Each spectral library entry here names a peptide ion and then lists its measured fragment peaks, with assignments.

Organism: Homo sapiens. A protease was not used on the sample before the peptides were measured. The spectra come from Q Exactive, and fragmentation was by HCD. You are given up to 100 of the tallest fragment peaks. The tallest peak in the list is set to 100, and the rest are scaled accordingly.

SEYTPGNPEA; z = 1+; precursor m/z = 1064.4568
97.072 3
129.102 2
136.076 3 imm Y
155.081 2 internal-PG
172.108 4
217.083 4 b2
227.103 5 internal-PE
241.130 6
265.118 3 internal-YT
269.125 35 internal-PGN
316.150 31 y3
356.155 2
366.177 3 internal-PGNP
370.172 8 internal-TPGN
380.147 5 b3
430.193 6 y4
463.185 4
468.172 1
478.193 3
481.193 10 b4
485.199 3
495.220 8 internal-PGNPE
533.176 4
560.233 2 b5-H2O
567.242 6 y6-NH3
584.268 100 y6
617.256 2 b6-H2O
635.265 2 b6
670.247 1
685.315 14 y7
686.285 3
696.257 2
704.288 5
713.295 1
714.271 7
721.313 2 a7
731.300 15 b7-H2O
732.285 8 b7-NH3
749.309 16 b7
848.385 2 y8
958.384 2 b9-NH3
975.409 1 b9
1001.525 3
1029.412 2
1047.442 2 precursor-NH3
ID confidence: firm, 99%

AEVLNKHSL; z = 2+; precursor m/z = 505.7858
70.066 5
72.078 2
72.081 29 imm V
84.045 3 imm E-H2O
86.097 24 imm L/I
97.067 2
97.073 2
101.071 2
102.055 16 imm E
104.071 2
110.072 52 imm H
129.102 7
132.102 9 y1
136.076 32
138.066 2
155.082 10
173.092 58 a2
173.128 2
185.165 6 internal-VL-CO
187.107 3
189.088 4
201.068 2
201.087 100 b2
201.124 3 y2-H2O
203.139 2
213.159 3 internal-VL
217.083 3
219.134 24 y2
221.103 2
226.119 3
229.118 3 internal-EV
231.100 2
231.124 6
239.114 10
243.144 2 internal-NK
249.098 8
265.118 17
267.108 20
272.159 3 a3
284.148 3
288.203 3
293.114 12
300.155 25 b3
329.145 2
333.685 2
338.182 5 y3-H2O
347.684 5
356.190 18 y3
377.156 2
380.204 2 internal-NKH
396.732 8
404.209 2
405.199 20
405.746 34 y7^2
414.242 2
431.233 3 b8-H2O^2
440.236 12 b8^2
440.717 14
448.734 17
449.240 24
450.254 7
455.294 2 internal-VLNK
461.263 9 y8-H2O^2
470.265 8 y8^2
475.277 6
484.286 5 y4
487.270 2
487.333 2
487.768 3
488.336 5
493.288 2 internal-LNKH
494.235 3
496.272 3
496.780 22 precursor-H2O^2
516.313 7
529.320 2
557.298 2
574.347 11
580.319 8 y5-H2O
586.405 6
587.405 8
598.329 25 y5
615.385 7
630.357 2
679.392 3
693.404 7 y6-H2O
694.387 3 y6-NH3
711.413 32 y6
715.447 8
716.449 18
718.438 2
722.366 2
726.416 2
743.439 23
774.421 12 b7-H2O
792.460 3
810.481 26 y7
824.467 2
845.488 8
872.480 20
ID confidence: firm, 99%

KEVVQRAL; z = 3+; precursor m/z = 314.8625
69.034 2
70.066 12
72.082 90 imm V
74.061 2
84.045 13 imm E-H2O
84.081 31 imm K-NH3
85.065 2
86.061 2
86.097 49 imm L/I
87.045 2
101.071 7 imm Q
101.108 5 a1
102.055 7 imm E
104.071 10
110.072 4
112.087 2 imm R-NH3
116.071 4
120.081 8
122.081 9
123.117 7
129.055 3
129.066 2
129.102 19
132.066 2
132.102 11 y1
134.081 5
136.076 4
141.066 1
145.050 2
147.065 2
151.075 2
155.081 2
159.077 2
162.076 3
164.117 1
165.076 1
165.113 4
173.092 3
173.128 3
183.149 6
184.133 26
184.150 1
193.097 2
193.121 1
193.138 3
197.128 1
201.087 2
201.123 2
202.108 3
203.139 2 y2
206.133 3
206.147 2
214.646 4
216.122 4
227.139 1
234.178 100
240.134 8 b2-H2O
241.116 3 b2-NH3
245.150 4
258.145 6 b2
264.668 12
268.140 5
277.675 3
285.167 3 internal-QR
286.150 2
296.149 2
296.186 3
302.196 8
327.228 3
329.219 2 a3
339.205 10 b3-H2O
340.184 5 b3-NH3
342.214 2 y3-NH3
357.214 38 b3
359.241 14 y3
362.211 2 b6-NH3^2
370.724 4 b6^2
372.231 6
374.215 2
380.210 2
384.233 2 internal-VQR
392.246 3
406.254 2
407.237 2
428.258 3
436.750 4
441.334 1
446.271 3
456.283 3 b4
469.289 2 y4-H2O
470.273 29 y4-NH3
473.307 2
482.236 4
487.299 40 y4
557.306 1
585.373 3
ID confidence: firm, 99%

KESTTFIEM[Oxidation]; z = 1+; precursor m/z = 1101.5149
79.280 1
84.082 14 imm K-NH3
86.097 2 imm L/I
89.714 2
97.067 3
97.074 4
110.072 1
115.281 3
122.383 3
122.392 8
122.503 2
129.102 8
141.479 1
147.102 3
161.283 1
168.958 1
172.096 2
219.084 2
226.119 2
240.133 2
244.487 1
258.144 3 b2
261.159 1 internal-FI
264.264 1
268.749 1
277.084 3 y2-H2O
289.429 1
291.140 2
295.096 8 y2
332.164 1
357.213 2
359.192 1
362.208 2 internal-TFI
405.207 1
408.178 6 y3
419.189 3
428.212 2 b4-H2O
437.201 7 internal-STTF
446.224 3 b4
463.256 1 internal-TTFI
498.134 1
511.250 7
519.276 2 a5
522.292 2
525.266 2
529.263 6 b5-H2O
532.276 2
547.274 12 b5
548.230 2
550.286 8
555.244 5 y4
561.870 1
566.248 2
594.827 2
598.297 2
606.869 2
627.340 2
642.357 11
643.330 2
656.297 2 y5
658.317 3
661.315 3
666.344 8 a6
676.333 10 b6-H2O
679.355 2
680.379 2
694.339 31 b6
719.366 5
771.397 8
779.428 14 a7
789.414 12 b7-H2O
790.399 2 b7-NH3
807.424 67 b7
826.369 2 y7-H2O
844.368 3 y7
855.395 2
857.512 2
858.500 2
900.449 3
908.463 6
918.448 6 b8-H2O
936.465 41 b8
940.494 2
951.478 2
980.444 7
1001.482 1
1019.495 8
1037.515 100 precursor-CH4SO
1053.484 2
1054.503 2
1063.532 3
1065.558 19
1067.543 2
1074.550 3
1083.506 19 precursor-H2O
1084.494 7 precursor-NH3
1088.703 2
1124.591 8
1129.570 6
ID confidence: firm, 99%

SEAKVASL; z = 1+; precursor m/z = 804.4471
56.050 3
57.252 3
57.254 3
72.082 11 imm V
84.081 25 imm K-NH3
86.097 13 imm L/I
89.384 5
90.396 2
97.029 2
97.072 16
104.071 4
129.102 100
132.102 3 y1
135.390 2
135.490 2
136.075 2
141.914 2
147.102 9
159.077 2 internal-AS
187.072 4
197.128 3
200.139 43 internal-AK
216.134 2
217.082 11 b2
231.099 2
242.187 3
258.146 5 internal-VAS
288.119 14 b3
299.209 9 internal-AKV
305.148 3
323.054 2
329.182 2 internal-EAK
346.323 2
347.232 2
352.166 3
370.174 8
370.247 4 internal-AKVA
373.210 4
377.663 2
386.241 2 internal-KVAS
396.191 3
398.204 3 b4-H2O
416.214 36 b4
433.227 2
442.745 2
444.246 14
457.279 3
462.746 2
465.572 2
469.239 3
480.796 3
487.291 10 a5
497.273 31 b5-H2O
500.785 3
501.269 19
505.297 4
515.283 92 b5
517.338 12 y5
527.289 2
535.780 9
536.283 9
537.771 4
558.328 4 a6
560.279 2
568.309 9 b6-H2O
584.269 5
586.320 78 b6
588.374 17 y6
600.336 8
618.385 4
637.299 5
655.312 16
673.348 30 b7
691.363 4
768.413 3
768.537 16
786.430 18 precursor-H2O
787.409 4 precursor-NH3
ID confidence: good, 85%
Competing matches: KAESVASL (speculative, 10%)